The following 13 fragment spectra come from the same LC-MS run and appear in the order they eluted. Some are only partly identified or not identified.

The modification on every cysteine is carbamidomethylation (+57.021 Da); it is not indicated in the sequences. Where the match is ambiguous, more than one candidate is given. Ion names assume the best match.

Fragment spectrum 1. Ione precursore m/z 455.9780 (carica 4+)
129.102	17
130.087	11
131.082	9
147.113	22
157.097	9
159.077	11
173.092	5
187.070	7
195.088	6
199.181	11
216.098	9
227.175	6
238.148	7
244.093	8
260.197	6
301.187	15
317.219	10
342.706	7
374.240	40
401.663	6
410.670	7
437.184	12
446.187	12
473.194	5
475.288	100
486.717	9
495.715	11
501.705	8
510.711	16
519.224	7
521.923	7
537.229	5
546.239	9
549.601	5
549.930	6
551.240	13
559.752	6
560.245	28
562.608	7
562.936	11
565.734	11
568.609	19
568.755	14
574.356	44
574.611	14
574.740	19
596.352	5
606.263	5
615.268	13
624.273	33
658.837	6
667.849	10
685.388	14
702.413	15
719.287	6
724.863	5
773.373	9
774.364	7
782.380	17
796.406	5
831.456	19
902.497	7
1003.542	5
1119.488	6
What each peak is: 475.288 y5+, 574.356 y6+, 374.240 y4+, 624.273 b6+, 560.245 b11++, 147.113 y1+, 831.456 y8+, 129.102 a2+, 782.380 y15++, 702.413 y7+, 685.388 y7-NH3+, 574.611 y17+++, 551.240 b11-H2O++, 615.268 b12-H2O++, 446.187 int NHGH, 130.087 y1-NH3+, 159.077 int GT, 667.849 y13++, 317.219 y3+, 216.098 int TGG, 131.082 int GT-CO, 486.717 b10-H2O++, 157.097 b2+, 773.373 y15-H2O++, 521.923 y15+++, 238.148 y5++, 902.497 y9+, 342.706 y7-H2O++, 260.197 y2+, 658.837 y13-H2O++, 195.088 int HG, 1119.488 b11+, 173.092 int TA, 1003.542 y10+, 724.863 y14++, 606.263 b6-H2O+
Peptide call: VGTN(+0.98)NHGHTAEQVTGGIK (0.65); VGTNN(+0.98)HGHTAEQVTGGIK (0.30)
Positional isomers that this scan does not fully resolve.
Protein: Platelet-activating factor acetylhydrolase IB subunit alpha1 (PAFAH1B3, Q15102); Position in protein: 101-118

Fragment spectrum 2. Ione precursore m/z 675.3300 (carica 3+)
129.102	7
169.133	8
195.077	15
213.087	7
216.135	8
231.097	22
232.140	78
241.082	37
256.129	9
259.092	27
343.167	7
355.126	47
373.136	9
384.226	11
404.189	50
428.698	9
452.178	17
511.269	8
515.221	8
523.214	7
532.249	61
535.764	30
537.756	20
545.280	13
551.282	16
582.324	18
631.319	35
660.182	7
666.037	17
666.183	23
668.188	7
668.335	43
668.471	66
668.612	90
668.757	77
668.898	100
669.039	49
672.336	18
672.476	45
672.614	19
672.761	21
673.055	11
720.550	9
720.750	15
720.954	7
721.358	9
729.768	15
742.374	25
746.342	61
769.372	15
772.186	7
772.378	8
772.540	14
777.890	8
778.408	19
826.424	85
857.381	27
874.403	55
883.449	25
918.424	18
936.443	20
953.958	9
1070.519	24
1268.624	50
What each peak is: 826.424 y16++, 232.140 y2+, 532.249 y5+, 746.342 y7+, 874.403 y8+, 1268.624 y12+, 404.189 y4+, 355.126 b3-H2O+, 241.082 b2-H2O+, 631.319 y6+, 535.764 y10++, 857.381 y8-NH3+, 259.092 b2+, 742.374 y14++, 883.449 y17++, 1070.519 y10+, 231.097 a2+, 936.443 b9-H2O+, 582.324 int PASKPT, 452.178 b4-H2O+, 551.282 y16+++, 384.226 int PASK, 373.136 b3+, 256.129 int PAS, 428.698 y8-H2O++, 515.221 y5-NH3+, 777.890 y15++, 216.135 int SK, 523.214 b5-H2O+
Peptide call: EENPASKPTPVQDVQGDGR (0.99)
Chemical formula: C83H134N26O33; Calculated mass: 2022.9607 Da; Precursor mass error: +3.7 ppm; Cleavages seen: 12 of 18; Protein: Platelet-activating factor acetylhydrolase IB subunit alpha1 (PAFAH1B3, Q15102); Position in protein: 4-22

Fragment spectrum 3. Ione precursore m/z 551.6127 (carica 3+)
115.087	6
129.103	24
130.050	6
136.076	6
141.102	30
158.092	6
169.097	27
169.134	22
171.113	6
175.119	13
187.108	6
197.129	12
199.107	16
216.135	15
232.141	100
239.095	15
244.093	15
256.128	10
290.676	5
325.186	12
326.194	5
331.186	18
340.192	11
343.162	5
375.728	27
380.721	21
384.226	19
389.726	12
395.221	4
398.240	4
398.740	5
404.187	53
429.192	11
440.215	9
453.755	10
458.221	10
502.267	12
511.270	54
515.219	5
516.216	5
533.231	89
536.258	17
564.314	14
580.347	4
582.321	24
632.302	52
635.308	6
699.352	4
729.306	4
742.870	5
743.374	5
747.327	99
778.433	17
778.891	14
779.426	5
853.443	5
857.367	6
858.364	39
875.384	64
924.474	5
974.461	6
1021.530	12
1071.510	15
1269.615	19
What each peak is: 232.141 y2+, 747.327 y7+, 533.231 y5+, 875.384 y8+, 511.270 b10++, 404.187 y4+, 632.302 y6+, 858.364 y8-NH3+, 141.102 a2+, 169.097 b2+, 582.321 b6+, 169.134 int PV-CO, 380.721 b8-H2O++, 384.226 b4+, 1269.615 y12+, 331.186 b7-H2O++, 536.258 y10++, 199.107 int PT, 216.135 int SK, 1071.510 y10+, 244.093 int QD, 564.314 b6-H2O+, 175.119 y1+, 502.267 b10-H2O++, 389.726 b8++, 197.129 int PV, 1021.530 b10+, 325.186 int PVQ, 429.192 y8-H2O++, 340.192 b7++, 453.755 b9++, 256.128 b3+, 440.215 int PVQD, 171.113 int PT-CO, 857.367 y8-H2O+, 974.461 y9+, 635.308 y12++, 158.092 y1-NH3+, 515.219 y5-H2O+, 743.374 y14++ M+1, 742.870 y14++, 343.162 int VQD, 699.352 y13++
Peptide call: PASKPTPVQDVQ(+0.98)GDGR (0.99)
Chemical formula: C69H113N21O26; Calculated mass: 1651.8166 Da; Precursor mass error: -0.2 ppm; Cleavages seen: 12 of 15; Protein: Platelet-activating factor acetylhydrolase IB subunit alpha1 (PAFAH1B3, Q15102); Position in protein: 7-22

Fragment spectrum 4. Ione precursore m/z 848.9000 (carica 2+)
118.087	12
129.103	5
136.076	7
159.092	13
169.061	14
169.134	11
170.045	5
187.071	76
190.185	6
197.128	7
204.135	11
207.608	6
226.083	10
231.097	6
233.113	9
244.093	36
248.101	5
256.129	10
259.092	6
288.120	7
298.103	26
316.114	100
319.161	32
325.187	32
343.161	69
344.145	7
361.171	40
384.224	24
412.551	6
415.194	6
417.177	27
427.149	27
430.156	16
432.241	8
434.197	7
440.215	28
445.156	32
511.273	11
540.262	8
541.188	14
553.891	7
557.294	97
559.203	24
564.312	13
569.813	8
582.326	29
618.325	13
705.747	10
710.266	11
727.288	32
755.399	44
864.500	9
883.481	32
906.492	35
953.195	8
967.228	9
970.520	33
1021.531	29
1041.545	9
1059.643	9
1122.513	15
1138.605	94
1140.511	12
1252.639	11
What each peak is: 316.114 b3+, 557.294 y5+, 1138.605 y11+, 187.071 b2+, 343.161 y3-H2O+, 755.399 y7+, 361.171 y3+, 244.093 int EN, 970.520 y9+, 445.156 b4+, 325.187 int PVQ, 727.288 b7+, 883.481 y8+, 582.326 int PASKPT, 440.215 int PVQD, 427.149 b4-H2O+, 298.103 b3-H2O+, 384.224 int PASK, 559.203 b5+, 430.156 int GEEN, 1122.513 b11-H2O+, 169.061 b2-H2O+, 541.188 b5-H2O+, 618.325 y12-NH3++, 1140.511 b11+, 118.087 y1+, 710.266 b7-NH3+, 1252.639 y12+, 169.134 int PV-CO, 256.129 int PAS, 226.083 int EN-H2O, 1041.545 y10+, 233.113 y2+, 540.262 y5-NH3+, 569.813 y11++, 344.145 y3-NH3+, 197.128 int PV, 288.120 a3+, 231.097 int EE-CO, 259.092 int EE
Peptide call: (+42.01)-SGEENPASKPTPVQDV (0.90)
Chemical formula: C71H113N19O29; Calculated mass: 1695.7952 Da; Precursor mass error: -5.7 ppm; Cleavages seen: 12 of 15; Protein: Platelet-activating factor acetylhydrolase IB subunit alpha1 (PAFAH1B3, Q15102); Position in protein: 2-17

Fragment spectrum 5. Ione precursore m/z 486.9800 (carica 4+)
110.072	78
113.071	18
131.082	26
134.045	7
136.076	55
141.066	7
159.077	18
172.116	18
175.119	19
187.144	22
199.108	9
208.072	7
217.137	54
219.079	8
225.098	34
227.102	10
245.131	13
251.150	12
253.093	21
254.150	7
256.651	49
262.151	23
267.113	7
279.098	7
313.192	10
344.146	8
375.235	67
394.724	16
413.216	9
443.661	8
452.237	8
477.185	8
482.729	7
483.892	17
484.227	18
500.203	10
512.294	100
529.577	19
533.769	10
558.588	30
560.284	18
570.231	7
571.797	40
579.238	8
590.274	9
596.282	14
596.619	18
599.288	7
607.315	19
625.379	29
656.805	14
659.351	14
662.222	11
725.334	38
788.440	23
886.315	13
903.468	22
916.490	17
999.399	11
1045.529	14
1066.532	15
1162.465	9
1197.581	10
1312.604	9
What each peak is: 512.294 y4+, 110.072 imm. H, 375.235 y3+, 136.076 imm. Y, 256.651 y4++, 725.334 y11++, 225.098 int SH, 558.588 y13+++, 625.379 y5+, 131.082 a2+, 262.151 y2+, 788.440 y6+, 903.468 y7+, 253.093 int HD, 175.119 y1+, 529.577 y12+++, 596.619 y14+++ M+1, 484.227 y11+++ M+1, 159.077 b2+, 483.892 y11+++, 394.724 y6++, 1066.532 y8+, 656.805 y10++, 596.282 y14+++, 251.150 int LH, 1197.581 y9+, 313.192 y5++, 533.769 y8++, 1312.604 y10+, 477.185 int SHHD, 452.237 y7++, 579.238 b10++, 141.066 b2-H2O+, 599.288 y9++, 570.231 b10-H2O++, 482.729 parent-NH3++++, 279.098 int YD, 254.150 b3-H2O+
Peptide call: GTISHHDMYDYLHLSR (0.99)
Chemical formula: C85H125N25O26S; Calculated mass: 1943.8948 Da; Precursor mass error: -2.0 ppm; Cleavages seen: 14 of 15; Protein: Platelet-activating factor acetylhydrolase IB subunit alpha1 (PAFAH1B3, Q15102); Position in protein: 183-198

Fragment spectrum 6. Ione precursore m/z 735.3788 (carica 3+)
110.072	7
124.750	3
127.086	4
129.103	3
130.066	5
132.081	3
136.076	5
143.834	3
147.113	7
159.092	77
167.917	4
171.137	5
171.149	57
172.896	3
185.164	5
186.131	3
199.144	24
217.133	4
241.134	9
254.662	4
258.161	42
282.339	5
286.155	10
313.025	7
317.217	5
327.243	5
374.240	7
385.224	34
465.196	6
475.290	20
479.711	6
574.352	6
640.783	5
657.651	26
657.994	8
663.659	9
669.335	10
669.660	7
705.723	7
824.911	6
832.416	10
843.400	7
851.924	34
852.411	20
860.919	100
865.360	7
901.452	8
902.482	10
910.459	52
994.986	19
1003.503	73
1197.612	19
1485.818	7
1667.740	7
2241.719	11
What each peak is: 860.919 y17++, 159.092 imm. W, 1003.503 y19++, 171.149 a2+, 910.459 y18++, 258.161 int VW-CO, 385.224 b3+, 851.924 y17-H2O++, 199.144 b2+, 475.290 y5+, 852.411 y17-NH3++, 994.986 y19-NH3++, 1197.612 y12+, 902.482 y9+, 669.335 y19+++, 286.155 int VW, 832.416 y16++, 901.452 y18-H2O++, 374.240 y4+, 147.113 y1+, 110.072 imm. H, 574.352 y6+, 317.217 y3+, 129.103 y1-H2O+
Peptide call: VVWVGTNNHGHTAEQVTGGIK (0.99)
Chemical formula: C96H150N30O30; Calculated mass: 2203.1134 Da; Precursor mass error: +0.5 ppm; Cleavages seen: 11 of 20; Protein: Platelet-activating factor acetylhydrolase IB subunit alpha1 (PAFAH1B3, Q15102); Position in protein: 98-118

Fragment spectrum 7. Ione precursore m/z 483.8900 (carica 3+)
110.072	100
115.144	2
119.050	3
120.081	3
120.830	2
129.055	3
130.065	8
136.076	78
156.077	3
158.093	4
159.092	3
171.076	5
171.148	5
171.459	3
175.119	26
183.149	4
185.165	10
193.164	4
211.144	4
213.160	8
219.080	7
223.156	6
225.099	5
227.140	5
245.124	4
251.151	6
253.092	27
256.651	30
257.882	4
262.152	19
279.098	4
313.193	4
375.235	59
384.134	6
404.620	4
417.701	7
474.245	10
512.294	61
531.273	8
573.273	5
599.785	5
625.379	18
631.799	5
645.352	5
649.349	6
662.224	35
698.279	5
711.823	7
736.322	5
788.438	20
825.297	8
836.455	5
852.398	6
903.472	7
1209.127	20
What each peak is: 110.072 imm. H, 136.076 imm. Y, 512.294 y4+, 375.235 y3+, 662.224 b5+, 256.651 y4++, 253.092 b2+, 175.119 y1+, 788.438 y6+, 262.152 y2+, 625.379 y5+, 903.472 y7+, 384.134 b3+, 223.156 int LH-CO, 251.151 int LH, 225.099 a2+, 279.098 int YD, 313.193 y5++, 158.093 y1-NH3+, 245.124 y2-NH3+
Peptide call: HDMYDYLHLSR (0.99)
Chemical formula: C64H92N18O19S; Calculated mass: 1448.6507 Da; Precursor mass error: -1.7 ppm; Cleavages seen: 9 of 10; Protein: Platelet-activating factor acetylhydrolase IB subunit alpha1 (PAFAH1B3, Q15102); Position in protein: 188-198

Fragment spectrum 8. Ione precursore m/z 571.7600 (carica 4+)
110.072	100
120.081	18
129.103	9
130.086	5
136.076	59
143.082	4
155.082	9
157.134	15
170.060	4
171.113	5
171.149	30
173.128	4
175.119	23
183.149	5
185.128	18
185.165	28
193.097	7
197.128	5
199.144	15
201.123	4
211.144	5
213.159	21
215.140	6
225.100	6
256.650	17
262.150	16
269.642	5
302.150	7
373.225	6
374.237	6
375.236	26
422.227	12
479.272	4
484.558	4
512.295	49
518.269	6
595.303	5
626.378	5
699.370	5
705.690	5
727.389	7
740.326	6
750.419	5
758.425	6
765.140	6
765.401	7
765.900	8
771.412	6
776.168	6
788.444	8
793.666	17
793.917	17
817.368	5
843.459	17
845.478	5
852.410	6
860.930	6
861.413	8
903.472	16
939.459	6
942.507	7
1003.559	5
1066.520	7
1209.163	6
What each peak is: 110.072 imm. H, 136.076 imm. Y, 512.295 y4+, 375.236 y3+, 175.119 y1+, 256.650 y4++, 262.150 y2+, 903.472 y7+, 788.444 y6+, 1066.520 y8+, 771.412 y6-NH3+, 215.140 int TI, 225.100 b2+, 197.128 int TI-H2O, 817.368 b8-H2O+, 173.128 int IS-CO, 201.123 int IS
Peptide call: HSDGTISHHDMYDYLHLSR (0.90)
Chemical formula: C98H142N30O32S; Calculated mass: 2283.0127 Da; Precursor mass error: -0.8 ppm; Cleavages seen: 8 of 18; Protein: Platelet-activating factor acetylhydrolase IB subunit alpha1 (PAFAH1B3, Q15102); Position in protein: 180-198

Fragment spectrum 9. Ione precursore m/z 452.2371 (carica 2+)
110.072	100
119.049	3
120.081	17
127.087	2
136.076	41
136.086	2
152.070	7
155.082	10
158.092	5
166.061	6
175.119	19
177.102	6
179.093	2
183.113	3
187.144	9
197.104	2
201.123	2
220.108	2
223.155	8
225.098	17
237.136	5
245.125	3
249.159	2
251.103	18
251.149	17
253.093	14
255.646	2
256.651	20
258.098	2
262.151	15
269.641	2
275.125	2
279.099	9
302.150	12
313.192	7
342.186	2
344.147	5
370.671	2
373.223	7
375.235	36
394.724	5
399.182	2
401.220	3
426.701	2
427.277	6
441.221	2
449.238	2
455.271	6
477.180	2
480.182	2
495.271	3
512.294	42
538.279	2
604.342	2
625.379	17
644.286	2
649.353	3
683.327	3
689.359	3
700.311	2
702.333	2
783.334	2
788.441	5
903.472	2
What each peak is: 110.072 imm. H, 512.294 y4+, 136.076 imm. Y, 375.235 y3+, 256.651 y4++, 175.119 y1+, 251.103 a2+, 625.379 y5+, 251.149 int LH, 262.151 y2+, 279.099 b2+, 223.155 int LH-CO, 313.192 y5++, 788.441 y6+, 158.092 y1-NH3+, 394.724 y6++, 183.113 int LS-H2O, 245.125 y2-NH3+, 495.271 y4-NH3+, 903.472 parent+, 201.123 int LS
Peptide call: DYLHLSR (0.99)
Chemical formula: C40H62N12O12; Calculated mass: 902.4610 Da; Precursor mass error: -1.5 ppm; Cleavages seen: 6 of 6; Protein: Platelet-activating factor acetylhydrolase IB subunit alpha1 (PAFAH1B3, Q15102); Position in protein: 192-198

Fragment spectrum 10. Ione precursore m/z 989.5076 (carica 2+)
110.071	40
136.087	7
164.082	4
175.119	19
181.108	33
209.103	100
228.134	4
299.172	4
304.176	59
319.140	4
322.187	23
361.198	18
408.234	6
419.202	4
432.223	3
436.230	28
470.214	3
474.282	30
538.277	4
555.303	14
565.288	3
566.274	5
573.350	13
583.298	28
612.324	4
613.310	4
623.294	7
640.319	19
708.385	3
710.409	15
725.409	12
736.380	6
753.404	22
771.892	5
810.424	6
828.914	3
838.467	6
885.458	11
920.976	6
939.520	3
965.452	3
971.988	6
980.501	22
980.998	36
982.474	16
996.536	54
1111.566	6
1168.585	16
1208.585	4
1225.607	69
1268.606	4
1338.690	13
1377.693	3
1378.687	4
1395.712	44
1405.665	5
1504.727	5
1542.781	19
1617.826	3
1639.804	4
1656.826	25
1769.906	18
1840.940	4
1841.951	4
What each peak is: 209.103 b2+, 1225.607 y11+, 304.176 b3-H2O+, 996.536 y8+, 1395.712 y13+, 110.071 imm. H, 980.998 parent-NH3++, 181.108 a2+, 474.282 y3+, 436.230 b4+, 583.298 b5+, 1656.826 y15+, 322.187 b3+, 980.501 parent-H2O++, 753.404 b7+, 175.119 y1+, 640.319 b6+, 1542.781 y14+, 361.198 y2+, 1769.906 y16+, 1168.585 y10+, 982.474 b10+, 710.409 y5+, 555.303 a5+, 573.350 y4+, 1338.690 y12+, 725.409 a7+, 885.458 y16++, 623.294 b6-NH3+, 810.424 b8+, 838.467 y6+, 920.976 y17++, 1111.566 y9+, 736.380 b7-NH3+, 408.234 a4+, 1504.727 b15+, 771.892 y14++, 566.274 b5-NH3+, 1405.665 b14+, 1841.951 y17+ M+1, 299.172 int ALN, 1639.804 y15-NH3+, 319.140 int NFG, 419.202 b4-NH3+, 1208.585 y11-NH3+, 613.310 y11++, 1268.606 b13+, 612.324 a6+, 1378.687 y13-NH3+, 1840.940 y17+, 228.134 int LN, 828.914 y15++, 432.223 int LNFG, 939.520 y7+, 965.452 b10-NH3+, 1377.693 y13-H2O+, 565.288 b5-H2O+
Peptide call: HALNFGIGGDGTQHVLWR (0.99)
Chemical formula: C89H132N28O24; Calculated mass: 1976.9969 Da; Precursor mass error: +1.9 ppm; Cleavages seen: 17 of 17; Protein: Platelet-activating factor acetylhydrolase IB subunit alpha1 (PAFAH1B3, Q15102); Position in protein: 66-83

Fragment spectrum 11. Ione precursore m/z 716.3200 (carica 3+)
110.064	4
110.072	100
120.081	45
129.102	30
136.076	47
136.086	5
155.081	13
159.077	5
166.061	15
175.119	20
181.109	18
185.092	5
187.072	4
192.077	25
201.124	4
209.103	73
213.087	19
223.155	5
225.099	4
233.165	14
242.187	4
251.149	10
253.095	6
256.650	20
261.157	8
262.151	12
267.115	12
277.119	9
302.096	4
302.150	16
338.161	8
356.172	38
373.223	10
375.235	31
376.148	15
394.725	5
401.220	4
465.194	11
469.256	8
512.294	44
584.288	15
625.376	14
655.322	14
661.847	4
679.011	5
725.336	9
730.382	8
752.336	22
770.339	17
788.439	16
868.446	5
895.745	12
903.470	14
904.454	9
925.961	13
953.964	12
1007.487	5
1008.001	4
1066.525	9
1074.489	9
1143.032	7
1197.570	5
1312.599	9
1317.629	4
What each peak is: 110.072 imm. H, 136.076 imm. Y, 512.294 y4+, 375.235 y3+, 175.119 y1+, 256.650 y4++, 788.439 y6+, 903.470 y7+, 625.376 y5+, 262.151 y2+, 1312.599 y10+, 1066.525 y8+, 725.336 y11++, 394.725 y6++, 1197.570 y9+
Peptide call: SDGTISHHDMYDYLHLSR (0.90)
Chemical formula: C92H135N27O31S; Calculated mass: 2145.9538 Da; Precursor mass error: -7.3 ppm; Cleavages seen: 11 of 17; Protein: Platelet-activating factor acetylhydrolase IB subunit alpha1 (PAFAH1B3, Q15102); Position in protein: 181-198

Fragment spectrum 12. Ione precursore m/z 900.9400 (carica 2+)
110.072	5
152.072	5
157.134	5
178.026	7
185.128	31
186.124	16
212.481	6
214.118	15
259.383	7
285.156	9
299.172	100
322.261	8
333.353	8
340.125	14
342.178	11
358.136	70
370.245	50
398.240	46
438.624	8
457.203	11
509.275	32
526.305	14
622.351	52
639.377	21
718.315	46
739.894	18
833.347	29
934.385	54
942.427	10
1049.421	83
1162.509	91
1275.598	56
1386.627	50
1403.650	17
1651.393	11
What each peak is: 299.172 b3+, 1162.509 y11+, 1049.421 y10+, 358.136 y3+, 1275.598 y12+, 934.385 y9+, 622.351 b6-NH3+, 370.245 a4+, 1386.627 y13-NH3+, 718.315 y7+, 398.240 b4+, 509.275 b5-NH3+, 185.128 b2+, 833.347 y8+, 639.377 b6+, 1403.650 y13+, 186.124 int NV-CO, 214.118 int NV, 526.305 b5+, 340.125 y3-H2O+, 342.178 int NVQ, 457.203 y4+, 285.156 int ANV, 157.134 a2+, 110.072 imm. H
Peptide call: LANVQLLDTDGGFVHSD (0.99)
Chemical formula: C78H121N21O28; Calculated mass: 1799.8690 Da; Precursor mass error: -2.0 ppm; Cleavages seen: 11 of 16; Protein: Platelet-activating factor acetylhydrolase IB subunit alpha2 (PAFAH1B2, P68402); Position in protein: 167-183

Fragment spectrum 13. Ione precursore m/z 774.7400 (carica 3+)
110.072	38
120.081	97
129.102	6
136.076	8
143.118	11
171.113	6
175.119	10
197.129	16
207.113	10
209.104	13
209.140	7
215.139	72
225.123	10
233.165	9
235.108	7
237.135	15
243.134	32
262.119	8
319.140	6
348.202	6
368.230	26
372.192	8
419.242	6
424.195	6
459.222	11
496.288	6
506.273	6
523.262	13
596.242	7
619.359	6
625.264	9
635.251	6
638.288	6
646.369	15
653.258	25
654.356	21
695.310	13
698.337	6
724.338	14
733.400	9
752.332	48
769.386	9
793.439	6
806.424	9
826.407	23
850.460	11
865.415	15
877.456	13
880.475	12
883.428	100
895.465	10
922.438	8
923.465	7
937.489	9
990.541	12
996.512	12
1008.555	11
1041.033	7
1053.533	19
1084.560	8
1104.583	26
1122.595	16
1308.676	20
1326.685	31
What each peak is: 883.428 y9+, 120.081 imm. F, 215.139 a2+, 110.072 imm. H, 243.134 b2+, 1326.685 b12+, 368.230 y3+, 1104.583 b10-H2O+, 826.407 y8+, 654.356 y6+, 1308.676 b12-H2O+, 1053.533 y11+, 1122.595 b10+, 646.369 int PLHALN, 237.135 int HV, 865.415 y9-H2O+, 209.104 int HA, 877.456 b8-H2O+, 990.541 b9-H2O+, 996.512 y10+, 143.118 int GI-CO, 459.222 b4-H2O+, 1008.555 b9+, 207.113 int FS-CO, 895.465 b8+, 225.123 b2-H2O+, 769.386 y7+, 806.424 b7-H2O+, 372.192 b3-H2O+, 262.119 int NF, 235.108 int FS, 209.140 int HV-CO, 319.140 int NFG, 424.195 int GTQH, 419.242 int PLHA, 348.202 int PLH, 496.288 y4+, 171.113 int GI
Peptide call: ELFSPLHALNFGIGGDGTQHVL (0.90)
Chemical formula: C106H160N28O31; Calculated mass: 2321.1804 Da; Precursor mass error: +7.6 ppm; Cleavages seen: 12 of 21; Protein: Platelet-activating factor acetylhydrolase IB subunit alpha1 (PAFAH1B3, Q15102); Position in protein: 60-81

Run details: This sample is of Homo sapiens origin. Ion dissociation was performed by HCD.